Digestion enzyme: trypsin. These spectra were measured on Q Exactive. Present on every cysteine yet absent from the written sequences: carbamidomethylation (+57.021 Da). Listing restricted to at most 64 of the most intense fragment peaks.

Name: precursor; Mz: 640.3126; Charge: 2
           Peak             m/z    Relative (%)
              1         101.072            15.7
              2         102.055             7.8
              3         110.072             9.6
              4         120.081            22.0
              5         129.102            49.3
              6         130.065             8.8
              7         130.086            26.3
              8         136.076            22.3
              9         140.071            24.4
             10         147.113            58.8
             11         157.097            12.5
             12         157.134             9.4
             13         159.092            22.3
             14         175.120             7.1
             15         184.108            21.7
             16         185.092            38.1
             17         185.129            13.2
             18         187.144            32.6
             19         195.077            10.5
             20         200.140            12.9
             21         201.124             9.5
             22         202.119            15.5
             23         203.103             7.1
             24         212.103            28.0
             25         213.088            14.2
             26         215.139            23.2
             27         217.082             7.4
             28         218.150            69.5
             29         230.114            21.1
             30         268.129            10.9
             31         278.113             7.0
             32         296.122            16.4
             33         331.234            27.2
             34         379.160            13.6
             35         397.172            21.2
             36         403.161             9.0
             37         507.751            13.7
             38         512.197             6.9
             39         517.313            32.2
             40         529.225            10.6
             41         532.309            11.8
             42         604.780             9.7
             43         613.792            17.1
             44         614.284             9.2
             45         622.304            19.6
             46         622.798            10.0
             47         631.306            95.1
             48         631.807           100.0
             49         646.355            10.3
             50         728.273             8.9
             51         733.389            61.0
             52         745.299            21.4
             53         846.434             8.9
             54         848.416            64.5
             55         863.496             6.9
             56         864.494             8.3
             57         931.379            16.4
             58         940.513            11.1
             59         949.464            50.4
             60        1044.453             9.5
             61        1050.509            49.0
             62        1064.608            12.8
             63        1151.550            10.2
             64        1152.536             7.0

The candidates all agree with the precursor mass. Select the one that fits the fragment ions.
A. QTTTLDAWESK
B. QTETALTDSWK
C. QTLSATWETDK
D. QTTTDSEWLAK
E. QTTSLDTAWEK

Candidate D, QTTTDSEWLAK.

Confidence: 99%
Annotated peaks: 147.113 (y1) | 218.150 (y2) | 331.234 (y3) | 517.313 (y4) | 646.355 (y5) | 733.389 (y6) | 848.416 (y7) | 949.464 (y8) | 1050.509 (y9) | 1151.550 (y10) | 230.114 (b2) | 129.102 (y1-H2O) | 130.086 (y1-NH3) | 200.140 (y2-H2O) | 201.124 (y2-NH3) | 212.103 (b2-H2O) | 213.088 (b2-NH3) | 529.225 (b5-H2O) | 745.299 (b7-H2O) | 931.379 (b8-H2O) | 101.072 (a1) | 202.119 (a2) | 631.306 (parent-H2O 2+) | 157.134 (LA-CO internal) | 185.092 (TT-H2O internal) | 185.129 (LA internal) | 203.103 (TT internal) | 217.082 (TD internal) | 403.161 (SEW internal) | 102.055 (immonium E) | 159.092 (immonium W) | 631.807 (parent-H2O 2+ M+1)